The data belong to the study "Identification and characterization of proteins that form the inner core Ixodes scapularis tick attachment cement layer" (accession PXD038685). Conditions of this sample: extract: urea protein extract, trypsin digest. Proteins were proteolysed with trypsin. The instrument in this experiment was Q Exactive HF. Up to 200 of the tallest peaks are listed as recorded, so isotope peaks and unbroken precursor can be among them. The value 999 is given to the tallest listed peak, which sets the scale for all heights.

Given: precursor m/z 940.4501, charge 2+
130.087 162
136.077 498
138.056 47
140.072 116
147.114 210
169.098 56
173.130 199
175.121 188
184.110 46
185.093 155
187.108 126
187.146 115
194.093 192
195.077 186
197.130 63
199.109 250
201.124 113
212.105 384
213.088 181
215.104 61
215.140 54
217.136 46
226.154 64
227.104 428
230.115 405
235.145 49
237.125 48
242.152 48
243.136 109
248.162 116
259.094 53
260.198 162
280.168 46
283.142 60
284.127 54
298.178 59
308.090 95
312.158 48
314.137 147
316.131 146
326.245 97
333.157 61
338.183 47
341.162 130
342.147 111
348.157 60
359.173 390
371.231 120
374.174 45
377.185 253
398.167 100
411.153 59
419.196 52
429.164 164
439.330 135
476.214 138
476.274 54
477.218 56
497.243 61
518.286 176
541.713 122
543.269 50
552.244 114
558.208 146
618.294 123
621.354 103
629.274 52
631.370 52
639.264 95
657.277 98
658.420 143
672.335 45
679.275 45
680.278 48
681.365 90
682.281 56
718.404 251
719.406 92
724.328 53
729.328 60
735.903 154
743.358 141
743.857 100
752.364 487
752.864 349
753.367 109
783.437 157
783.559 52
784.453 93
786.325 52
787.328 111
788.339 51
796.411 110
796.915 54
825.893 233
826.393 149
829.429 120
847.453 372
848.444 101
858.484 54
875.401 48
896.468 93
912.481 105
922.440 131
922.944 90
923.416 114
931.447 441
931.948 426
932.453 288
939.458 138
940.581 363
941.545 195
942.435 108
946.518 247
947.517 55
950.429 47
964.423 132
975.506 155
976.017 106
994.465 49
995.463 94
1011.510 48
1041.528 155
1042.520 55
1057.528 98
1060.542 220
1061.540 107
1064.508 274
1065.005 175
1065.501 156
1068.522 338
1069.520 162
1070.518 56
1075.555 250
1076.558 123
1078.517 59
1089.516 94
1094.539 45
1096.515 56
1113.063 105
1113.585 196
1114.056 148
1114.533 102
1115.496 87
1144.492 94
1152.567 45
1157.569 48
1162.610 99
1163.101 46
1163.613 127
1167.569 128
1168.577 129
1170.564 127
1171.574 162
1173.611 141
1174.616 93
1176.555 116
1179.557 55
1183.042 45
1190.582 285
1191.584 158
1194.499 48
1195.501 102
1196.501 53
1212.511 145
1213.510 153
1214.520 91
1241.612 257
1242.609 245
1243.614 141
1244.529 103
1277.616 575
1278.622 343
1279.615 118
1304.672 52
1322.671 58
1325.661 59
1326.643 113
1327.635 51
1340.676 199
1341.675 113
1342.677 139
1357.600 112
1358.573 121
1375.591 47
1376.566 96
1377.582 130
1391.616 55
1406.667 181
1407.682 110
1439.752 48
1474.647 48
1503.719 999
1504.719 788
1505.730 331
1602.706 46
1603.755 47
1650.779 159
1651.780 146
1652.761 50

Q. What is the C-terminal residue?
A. Lysine [K].

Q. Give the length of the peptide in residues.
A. 16 residues.

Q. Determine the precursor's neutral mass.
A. M = (m/z − 1.00728) × 2 = 1878.886 Da.

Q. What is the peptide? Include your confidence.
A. QTFPESDEVESLEELK
Confidence: almost certain
Alternative assignments: nothing close

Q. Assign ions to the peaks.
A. y1-17 130.09; y1 147.11; SL-28 internal 173.13; PE-28 internal 199.11; SL internal 201.12; b2-18 212.11; b2-17 213.09; LE-28 internal 215.14; PE internal 227.10; b2 230.12; LE internal 243.14; EE internal 259.09; y2 260.20; PES internal 314.14; b3-18 359.17; y3-18 371.23; FPE internal 374.17; b3 377.19; PESD internal 429.16; y4 518.29; PESDE internal 558.21; y5 631.37; PESDEV internal 657.28; y6 718.40; y6 13C 719.41; y13-18^2 743.36; y13-18^2 13C 743.86; y13^2 752.36; y13^2 13C 752.86; y13^2 13C2 753.37; b7-18 787.33; b7-18 13C 788.34; y14^2 825.89; y14^2 13C 826.39; y7-18 829.43; y7 847.45; precursor-18^2 931.45; precursor-18^2 13C 931.95; precursor-18^2 13C2 932.45; y8 946.52; y8 13C 947.52; y9 1075.56; y9 13C 1076.56; b10-18 1144.49; y10 1190.58; y10 13C 1191.58; y11 1277.62; y11 13C 1278.62; y11 13C2 1279.62; y12 1406.67; y12 13C 1407.68; b13-17 1474.65; y13 1503.72; y13 13C 1504.72; y13 13C2 1505.73; b14-18 1602.71; y14 1650.78; y14 13C 1651.78

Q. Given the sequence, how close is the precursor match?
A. The error is +6.5 ppm, given a calculated m/z of 940.4440.